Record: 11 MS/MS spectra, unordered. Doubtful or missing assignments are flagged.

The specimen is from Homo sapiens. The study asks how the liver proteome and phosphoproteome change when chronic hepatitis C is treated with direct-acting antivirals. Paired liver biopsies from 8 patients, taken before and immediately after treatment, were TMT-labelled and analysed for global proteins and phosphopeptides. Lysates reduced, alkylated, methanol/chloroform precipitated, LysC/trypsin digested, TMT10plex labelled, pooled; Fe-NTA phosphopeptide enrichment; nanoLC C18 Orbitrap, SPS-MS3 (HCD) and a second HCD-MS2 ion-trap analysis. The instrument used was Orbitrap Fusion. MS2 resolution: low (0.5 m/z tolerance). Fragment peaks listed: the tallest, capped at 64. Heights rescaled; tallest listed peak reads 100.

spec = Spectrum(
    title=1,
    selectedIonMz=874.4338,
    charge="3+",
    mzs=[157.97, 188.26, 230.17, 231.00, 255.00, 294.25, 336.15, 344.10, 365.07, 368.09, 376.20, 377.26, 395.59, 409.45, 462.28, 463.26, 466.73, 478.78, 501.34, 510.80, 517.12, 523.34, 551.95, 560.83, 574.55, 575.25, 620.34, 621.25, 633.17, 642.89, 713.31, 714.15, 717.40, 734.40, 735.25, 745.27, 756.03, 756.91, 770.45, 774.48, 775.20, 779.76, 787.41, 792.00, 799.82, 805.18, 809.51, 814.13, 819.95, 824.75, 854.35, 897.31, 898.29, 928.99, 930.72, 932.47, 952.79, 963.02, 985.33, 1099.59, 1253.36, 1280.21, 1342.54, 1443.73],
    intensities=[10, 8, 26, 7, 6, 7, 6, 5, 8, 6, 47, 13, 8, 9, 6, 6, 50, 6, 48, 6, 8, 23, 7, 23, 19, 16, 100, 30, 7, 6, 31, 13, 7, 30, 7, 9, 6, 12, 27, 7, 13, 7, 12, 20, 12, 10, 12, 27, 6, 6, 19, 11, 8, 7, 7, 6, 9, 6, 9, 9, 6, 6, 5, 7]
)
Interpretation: (tmt)-K(tmt)TEDS(ph)FYNNSYNPFK(tmt) - 98%
Share of listed intensity explained: 56%; Species: Homo sapiens
Peak annotations: y3 = 620.34 | b4^2+ = 466.73 | b5-H3PO4^2+ = 501.34 | y1 = 376.20 | b8-H3PO4^2+ = 713.31 | y3 M+1 = 621.25 | y4 = 734.40 | b9-H3PO4^2+ = 770.45 | b10-H3PO4^2+ = 814.13 | y2 = 523.34 | b6-H3PO4^2+ = 575.25 | y1 M+1 = 377.26 | y5 = 897.31 | b5 = 1099.59 | b12-H3PO4^2+ = 952.79 | b3^2+ = 409.45 | y5 M+1 = 898.29 | y4-NH3 = 717.40 | b1^2+ = 294.25 | y4 M+1 = 735.25 | b4 = 932.47

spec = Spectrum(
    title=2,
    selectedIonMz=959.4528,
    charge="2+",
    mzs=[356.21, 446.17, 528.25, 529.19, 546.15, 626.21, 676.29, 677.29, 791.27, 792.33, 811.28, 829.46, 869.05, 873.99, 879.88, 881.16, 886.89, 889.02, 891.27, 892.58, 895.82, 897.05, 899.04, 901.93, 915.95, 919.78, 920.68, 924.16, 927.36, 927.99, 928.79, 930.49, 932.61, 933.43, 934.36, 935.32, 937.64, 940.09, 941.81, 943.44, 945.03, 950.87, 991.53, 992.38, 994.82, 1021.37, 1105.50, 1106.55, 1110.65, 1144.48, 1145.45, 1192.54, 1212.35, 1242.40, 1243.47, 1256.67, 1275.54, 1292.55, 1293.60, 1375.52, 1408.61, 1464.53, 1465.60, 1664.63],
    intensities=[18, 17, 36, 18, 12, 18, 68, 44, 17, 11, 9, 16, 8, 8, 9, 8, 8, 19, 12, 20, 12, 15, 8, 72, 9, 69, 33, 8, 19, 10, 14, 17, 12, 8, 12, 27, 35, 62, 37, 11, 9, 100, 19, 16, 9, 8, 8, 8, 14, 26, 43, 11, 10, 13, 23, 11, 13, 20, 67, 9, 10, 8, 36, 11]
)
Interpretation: unassigned

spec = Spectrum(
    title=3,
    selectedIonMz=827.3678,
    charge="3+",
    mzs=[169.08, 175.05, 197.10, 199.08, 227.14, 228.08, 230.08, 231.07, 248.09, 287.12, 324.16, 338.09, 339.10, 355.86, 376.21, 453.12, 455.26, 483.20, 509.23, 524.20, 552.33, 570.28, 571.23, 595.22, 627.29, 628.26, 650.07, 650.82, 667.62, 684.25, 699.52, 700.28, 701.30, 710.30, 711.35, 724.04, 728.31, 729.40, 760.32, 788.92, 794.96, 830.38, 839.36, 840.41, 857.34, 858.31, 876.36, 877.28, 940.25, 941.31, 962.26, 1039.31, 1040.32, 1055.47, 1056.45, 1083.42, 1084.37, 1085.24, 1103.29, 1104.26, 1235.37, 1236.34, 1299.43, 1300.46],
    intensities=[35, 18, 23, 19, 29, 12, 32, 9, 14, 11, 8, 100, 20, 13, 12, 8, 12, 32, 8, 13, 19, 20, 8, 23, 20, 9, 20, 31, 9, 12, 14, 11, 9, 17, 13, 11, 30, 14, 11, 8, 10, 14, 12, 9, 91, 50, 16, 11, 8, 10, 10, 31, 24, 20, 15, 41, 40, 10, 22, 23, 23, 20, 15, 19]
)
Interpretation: (tmt)-GPVSGTEPEPVYS(ph)M(ox)EAADYR - 95%
Share of listed intensity explained: 56%; Species: Homo sapiens
Peak annotations: y2 = 338.09 | b7 = 857.34 | b7 M+1 = 858.31 | b9 = 1083.42 | b3 = 483.20 | y10^2+ = 650.82 | b6 = 728.31 | y3^2+ = 227.14 | y5 = 595.22 | y9-H3PO4 = 1103.29 | b5 = 627.29 | a9 = 1055.47 | b4 = 570.28 | y10 = 1300.46 | y9-H3PO4^2+ or b4-H2O = 552.33 | y1 = 175.05 | b6-H2O = 710.30 | y11-H3PO4 = 1299.43 | y11^2+ = 699.52 | b6 M+1 = 729.40 | y4 = 524.20 | a3 = 455.26 | b7-H2O = 839.36 | b1 = 287.12 | precursor-H3PO4^3+ = 794.96 | b5 M+1 = 628.26 | b4 M+1 = 571.23 | y8-H3PO4 = 940.25 | y3 = 453.12

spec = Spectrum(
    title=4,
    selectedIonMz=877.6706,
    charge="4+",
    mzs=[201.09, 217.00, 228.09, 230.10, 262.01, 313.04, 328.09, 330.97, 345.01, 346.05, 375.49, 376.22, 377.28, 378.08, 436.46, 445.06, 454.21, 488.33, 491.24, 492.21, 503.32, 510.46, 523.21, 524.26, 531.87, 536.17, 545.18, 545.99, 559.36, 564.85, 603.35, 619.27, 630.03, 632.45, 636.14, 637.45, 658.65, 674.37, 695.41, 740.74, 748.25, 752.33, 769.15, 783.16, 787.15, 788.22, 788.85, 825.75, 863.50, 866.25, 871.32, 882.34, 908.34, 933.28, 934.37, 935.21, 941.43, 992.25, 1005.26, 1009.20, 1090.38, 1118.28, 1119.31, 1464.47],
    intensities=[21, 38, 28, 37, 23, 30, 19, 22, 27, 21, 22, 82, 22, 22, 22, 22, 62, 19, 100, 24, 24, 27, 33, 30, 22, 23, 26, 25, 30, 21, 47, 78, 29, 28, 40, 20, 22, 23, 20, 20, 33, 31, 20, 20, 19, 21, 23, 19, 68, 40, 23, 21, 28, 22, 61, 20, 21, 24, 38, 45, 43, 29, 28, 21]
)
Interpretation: unknown

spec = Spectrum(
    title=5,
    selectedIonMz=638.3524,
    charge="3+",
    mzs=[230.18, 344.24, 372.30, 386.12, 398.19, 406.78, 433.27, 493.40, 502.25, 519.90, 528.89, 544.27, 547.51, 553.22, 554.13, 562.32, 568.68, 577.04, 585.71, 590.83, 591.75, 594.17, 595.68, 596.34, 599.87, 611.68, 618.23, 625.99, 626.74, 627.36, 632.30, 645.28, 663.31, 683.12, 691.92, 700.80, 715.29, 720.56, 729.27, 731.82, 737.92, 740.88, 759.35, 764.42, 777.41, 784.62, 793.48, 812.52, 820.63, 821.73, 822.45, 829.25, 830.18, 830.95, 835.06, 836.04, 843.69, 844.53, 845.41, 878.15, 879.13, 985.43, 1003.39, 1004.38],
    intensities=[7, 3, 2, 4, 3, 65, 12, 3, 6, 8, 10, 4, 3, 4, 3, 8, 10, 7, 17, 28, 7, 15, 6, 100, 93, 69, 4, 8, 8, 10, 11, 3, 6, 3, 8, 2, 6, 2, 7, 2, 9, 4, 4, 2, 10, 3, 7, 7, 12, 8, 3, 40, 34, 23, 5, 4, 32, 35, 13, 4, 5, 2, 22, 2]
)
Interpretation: (tmt)-RK(tmt)S(ph)PENTEGK(tmt) - 99%
Share of listed intensity explained: 26%; Species: Homo sapiens
Peak annotations: b3-H3PO4^2+ = 406.78 | y7 = 1003.39 | y8^2+ = 585.71 | y2 = 433.27 | precursor-H2O^3+ = 632.30 | b5^2+ = 568.68 | y5 = 777.41 | b7-H3PO4^2+ = 627.36 | b5-H3PO4^2+ = 519.90 | y3 = 562.32 | b8-H3PO4^2+ = 691.92 | b6^2+ = 625.99 | b3-H3PO4 = 812.52 | y7^2+ = 502.25 | y4 = 663.31 | b1 = 386.12 | b8^2+ = 740.88 | y3-H2O = 544.27 | y9^2+ = 764.42 | y7 M+1 = 1004.38 | b9-H3PO4^2+ = 720.56

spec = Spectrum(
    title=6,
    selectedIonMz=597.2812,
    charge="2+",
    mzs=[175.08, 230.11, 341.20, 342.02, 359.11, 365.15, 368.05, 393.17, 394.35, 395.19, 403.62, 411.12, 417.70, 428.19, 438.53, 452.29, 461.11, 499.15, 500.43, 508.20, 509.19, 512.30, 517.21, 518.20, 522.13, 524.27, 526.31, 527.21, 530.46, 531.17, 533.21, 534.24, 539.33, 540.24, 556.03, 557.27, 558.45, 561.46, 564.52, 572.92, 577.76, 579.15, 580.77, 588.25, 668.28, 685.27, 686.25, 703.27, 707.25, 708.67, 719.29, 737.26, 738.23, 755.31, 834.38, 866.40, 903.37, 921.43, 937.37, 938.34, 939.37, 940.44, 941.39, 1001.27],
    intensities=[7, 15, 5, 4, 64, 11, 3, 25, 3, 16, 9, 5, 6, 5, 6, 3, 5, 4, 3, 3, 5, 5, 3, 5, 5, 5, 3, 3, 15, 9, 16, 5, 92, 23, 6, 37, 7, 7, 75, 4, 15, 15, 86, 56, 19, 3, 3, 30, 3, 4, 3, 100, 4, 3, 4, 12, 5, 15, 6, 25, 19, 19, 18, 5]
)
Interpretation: (tmt)-YFQS(ph)PSR - 95%; or (tmt)-YFQSPS(ph)R - 5%
Too few site-determining ions to place the modification firmly.
Share of listed intensity explained: 37%; Species: Homo sapiens
Peak annotations (first sequence): b4-H3PO4 = 737.26 | y3 = 359.11 | precursor-H2O^2+ = 588.25 | y6-H3PO4 = 703.27 | b1 = 393.17 | b3 = 668.28 | b6-H3PO4 = 921.43 | a1 = 365.15 | y1 = 175.08 | a2 = 512.30 | y4-NH3 = 509.19 | b2-H2O = 522.13 | b6-H2O = 1001.27 | y3-H2O = 341.20 | y4-H3PO4 = 428.19 | b4-H3PO4 M+1 = 738.23 | b5-H3PO4 = 834.38 | b1 M+1 = 394.35 | y4-H2O = 508.20

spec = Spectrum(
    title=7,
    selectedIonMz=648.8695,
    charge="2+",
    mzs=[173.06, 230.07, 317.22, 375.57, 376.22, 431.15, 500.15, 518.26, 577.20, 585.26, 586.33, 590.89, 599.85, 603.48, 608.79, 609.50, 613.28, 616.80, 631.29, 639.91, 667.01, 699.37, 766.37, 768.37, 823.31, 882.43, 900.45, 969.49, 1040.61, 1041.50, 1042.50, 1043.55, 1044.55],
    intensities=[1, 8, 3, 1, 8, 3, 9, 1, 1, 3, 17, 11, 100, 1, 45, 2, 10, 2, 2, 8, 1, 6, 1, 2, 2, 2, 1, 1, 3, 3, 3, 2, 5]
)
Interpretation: (tmt)-SNS(ph)LPIK(tmt) - 98%
Share of listed intensity explained: 62%; Species: Homo sapiens
Peak annotations: precursor-H3PO4^2+ = 599.85 | y3 = 586.33 | b4-H3PO4 = 613.28 | b3-H3PO4 = 500.15 | precursor-H2O^2+ = 639.91 | y1 = 376.22 | y4 = 699.37 | b2 = 431.15 | b1 = 317.22 | y5-H3PO4 = 768.37 | y6-H3PO4 = 882.43

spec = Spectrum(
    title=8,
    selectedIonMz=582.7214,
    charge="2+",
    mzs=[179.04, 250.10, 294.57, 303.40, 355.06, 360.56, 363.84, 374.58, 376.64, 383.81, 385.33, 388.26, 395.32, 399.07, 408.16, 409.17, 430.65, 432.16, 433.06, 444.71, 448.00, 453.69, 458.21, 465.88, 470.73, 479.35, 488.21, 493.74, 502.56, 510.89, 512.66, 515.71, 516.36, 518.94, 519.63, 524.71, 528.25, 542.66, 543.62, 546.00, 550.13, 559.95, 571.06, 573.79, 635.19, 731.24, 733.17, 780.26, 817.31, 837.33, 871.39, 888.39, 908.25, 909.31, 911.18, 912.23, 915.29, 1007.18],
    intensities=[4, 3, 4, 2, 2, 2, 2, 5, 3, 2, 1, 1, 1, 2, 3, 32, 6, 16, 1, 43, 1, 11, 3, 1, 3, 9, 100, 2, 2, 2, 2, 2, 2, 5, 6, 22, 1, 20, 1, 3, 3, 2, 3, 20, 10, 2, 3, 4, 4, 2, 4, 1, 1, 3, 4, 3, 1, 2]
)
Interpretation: (tmt)-SDRC(cam)S(ph)AC(cam) - 99%
Share of listed intensity explained: 37%; Species: Homo sapiens
Peak annotations: b6-H3PO4^2+ = 444.71 | b5-H3PO4^2+ = 409.17 | precursor-H2O^2+ = 573.79 | b2 = 432.16 | y5-H3PO4 = 635.19 | y4-H3PO4 = 479.35 | b5-H3PO4 = 817.31 | y1 = 179.04 | y5 = 733.17 | y2 = 250.10 | y3-H2O = 399.07 | b6-H3PO4 = 888.39 | b2 M+1 = 433.06

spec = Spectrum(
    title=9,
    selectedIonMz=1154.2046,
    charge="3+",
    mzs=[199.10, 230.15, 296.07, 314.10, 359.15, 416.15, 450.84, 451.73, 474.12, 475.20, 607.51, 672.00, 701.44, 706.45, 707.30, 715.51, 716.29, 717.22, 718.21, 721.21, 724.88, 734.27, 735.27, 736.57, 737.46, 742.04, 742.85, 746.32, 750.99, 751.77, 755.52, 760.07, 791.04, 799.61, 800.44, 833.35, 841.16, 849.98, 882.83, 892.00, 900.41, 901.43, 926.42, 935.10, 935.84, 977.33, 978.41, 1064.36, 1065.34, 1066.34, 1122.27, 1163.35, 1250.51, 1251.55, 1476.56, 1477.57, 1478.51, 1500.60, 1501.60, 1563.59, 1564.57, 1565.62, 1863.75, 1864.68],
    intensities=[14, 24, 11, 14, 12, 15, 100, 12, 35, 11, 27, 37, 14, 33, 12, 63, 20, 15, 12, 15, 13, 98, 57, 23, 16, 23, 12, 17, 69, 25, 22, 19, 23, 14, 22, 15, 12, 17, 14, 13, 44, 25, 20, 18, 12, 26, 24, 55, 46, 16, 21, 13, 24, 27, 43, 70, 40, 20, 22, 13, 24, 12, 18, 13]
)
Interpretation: (tmt)-EDK(tmt)S(ph)PSEESAPTTSPESVSGSVPSSGSSGR - 95%
Share of listed intensity explained: 53%; Species: Homo sapiens
Peak annotations: b4-H3PO4^2+ = 450.84 | y8 = 734.27 | b10-H3PO4^2+ = 750.99 | b9-H3PO4^2+ = 715.51 | y8 M+1 = 735.27 | y12 = 1064.36 | y12 M+1 = 1065.34 | b4-H3PO4 or b13-H3PO4^2+ = 900.41 | y16 = 1476.56 | b8-H3PO4^2+ = 672.00 | b2 = 474.12 | b7-H3PO4^2+ = 607.51 | y11 = 977.33 | y14 = 1250.51 | b10-H3PO4 M+1 = 1501.60 | b10-H3PO4 = 1500.60 | b12-H3PO4^2+ = 849.98 | b8^2+ = 721.21 | y9 = 833.35 | b3^2+ = 416.15 | b11-H3PO4^2+ or b10^2+ = 799.61 | y13 = 1163.35 | y17 = 1563.59 | b1 = 359.15 | b2 M+1 = 475.20

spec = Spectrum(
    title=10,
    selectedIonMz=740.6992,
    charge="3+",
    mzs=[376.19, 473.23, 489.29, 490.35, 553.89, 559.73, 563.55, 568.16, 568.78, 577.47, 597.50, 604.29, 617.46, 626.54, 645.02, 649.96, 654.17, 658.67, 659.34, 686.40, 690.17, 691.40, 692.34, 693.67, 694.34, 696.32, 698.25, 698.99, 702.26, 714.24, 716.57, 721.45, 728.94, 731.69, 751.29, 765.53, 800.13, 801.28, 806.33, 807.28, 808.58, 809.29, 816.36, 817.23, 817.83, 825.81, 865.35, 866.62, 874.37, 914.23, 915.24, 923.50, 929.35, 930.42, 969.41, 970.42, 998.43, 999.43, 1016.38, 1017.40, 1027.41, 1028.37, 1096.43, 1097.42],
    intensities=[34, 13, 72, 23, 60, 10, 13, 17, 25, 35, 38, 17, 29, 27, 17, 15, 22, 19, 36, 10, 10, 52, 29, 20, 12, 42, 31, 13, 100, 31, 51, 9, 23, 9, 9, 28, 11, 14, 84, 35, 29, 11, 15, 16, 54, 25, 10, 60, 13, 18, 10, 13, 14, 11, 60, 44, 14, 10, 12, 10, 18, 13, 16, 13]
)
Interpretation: (tmt)-SSS(ph)TELLSHYDSDIK(tmt) - 30%; or (tmt)-SS(ph)STELLSHYDSDIK(tmt) - 25%; or (tmt)-S(ph)SSTELLSHYDSDIK(tmt) - 20%; or (tmt)-SSST(ph)ELLSHYDSDIK(tmt) - 20%
Too few site-determining ions to place the modification firmly.
Species: Homo sapiens
Peak annotations (first sequence): y5 = 806.33 | y2 = 489.29 | b13^2+ = 866.62 | y6 = 969.41 | y7^2+ = 553.89 | b13-H3PO4^2+ = 817.83 | y4 = 691.40 | b11-H3PO4^2+ = 716.57 | y6 M+1 = 970.42 | y8^2+ = 597.50 | y5 M+1 = 807.28 | b9-H3PO4^2+ = 577.47 | y1 = 376.19 | y4 M+1 = 692.34 | b11^2+ = 765.53 | b9^2+ = 626.54 | y2 M+1 = 490.35 | b4-H2O or y9^2+ = 654.17 | b7 = 1027.41 | y3 = 604.29 | b8-H2O = 1096.43 | b6-H3PO4 or y12-H2O^2+ = 816.36 | b5 = 801.28 | b3-H3PO4 = 473.23 | b8-H2O M+1 = 1097.42 | b7 M+1 = 1028.37 | b12^2+ = 809.29

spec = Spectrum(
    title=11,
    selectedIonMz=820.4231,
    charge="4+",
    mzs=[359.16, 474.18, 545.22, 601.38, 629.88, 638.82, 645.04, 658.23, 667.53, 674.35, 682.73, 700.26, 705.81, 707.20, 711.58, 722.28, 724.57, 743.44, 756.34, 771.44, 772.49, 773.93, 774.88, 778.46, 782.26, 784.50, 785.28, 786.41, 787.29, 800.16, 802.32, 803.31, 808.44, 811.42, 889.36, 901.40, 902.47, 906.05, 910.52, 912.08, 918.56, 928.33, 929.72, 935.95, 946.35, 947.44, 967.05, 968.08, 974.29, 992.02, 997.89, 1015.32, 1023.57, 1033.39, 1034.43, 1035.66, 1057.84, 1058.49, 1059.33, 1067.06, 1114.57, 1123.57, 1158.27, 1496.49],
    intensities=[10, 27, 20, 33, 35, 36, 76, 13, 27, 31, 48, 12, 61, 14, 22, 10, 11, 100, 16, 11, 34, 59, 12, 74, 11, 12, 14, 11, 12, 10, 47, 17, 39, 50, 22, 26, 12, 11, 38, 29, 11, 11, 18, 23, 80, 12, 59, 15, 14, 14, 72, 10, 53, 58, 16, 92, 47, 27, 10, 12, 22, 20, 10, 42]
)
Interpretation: (tmt)-RPSLQGNT(ph)LGGGVSWLLSLSGSQEADALR - 65%; or (tmt)-RPS(ph)LQGNTLGGGVSWLLSLSGSQEADALR - 25%; or (tmt)-RPSLQGNTLGGGVS(ph)WLLSLSGSQEADALR - 5%
Too few site-determining ions to place the modification firmly.
Species: Homo sapiens
Peak annotations (first sequence): y9 = 946.35 | b13^2+ = 773.93 | b16^2+ = 967.05 | y10 = 1033.39 | b17^2+ = 1023.57 | b5 = 811.42 | y7 = 802.32 | b27^2+ = 1496.49 | b14-H2O^2+ = 808.44 | b15^2+ = 910.52 | b9^2+ = 638.82 | y6 = 674.35 | y4 = 474.18 | b10^2+ = 667.53 | b15-H2O^2+ = 901.40 | y18-H2O^2+ = 935.95 | y8 = 889.36 | b19-H2O^2+ = 1114.57 | y5 = 545.22 | b19^2+ = 1123.57 | y7 M+1 = 803.31 | y10 M+1 = 1034.43 | y7-NH3 = 785.28 | y9 M+1 = 947.44 | b18^2+ = 1067.06 | y9-H2O = 928.33 | y3 = 359.16 | b20-H2O^2+ = 1158.27